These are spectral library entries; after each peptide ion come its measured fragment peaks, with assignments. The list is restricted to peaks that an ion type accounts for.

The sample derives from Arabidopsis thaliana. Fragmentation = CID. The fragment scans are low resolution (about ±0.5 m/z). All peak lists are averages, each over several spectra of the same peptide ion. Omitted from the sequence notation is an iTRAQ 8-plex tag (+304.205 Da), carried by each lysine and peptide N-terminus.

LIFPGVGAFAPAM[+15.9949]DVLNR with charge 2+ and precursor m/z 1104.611
418.30 = 552 b1, 501.42 = 188 y4, 503.39 = 106 a2, 531.37 = 610 b2, 532.44 = 184 b2 13C, 650.55 = 125 a3, 678.45 = 880 b3, 679.52 = 302 b3 13C
931.65 = 691 b6 or y8, 988.53 = 100 b7, 1149.54 = 86 y10, 1206.84 = 102 b9, 1277.70 = 726 y12, 1278.75 = 339 y12 13C, 1530.88 = 916 y15, 1531.95 = 999 y15 13C
1678.06 = 511 y16, 1679.01 = 317 y16 13C, 1791.14 = 243 y17, 1792.11 = 190 y17 13C
Conf.: 99%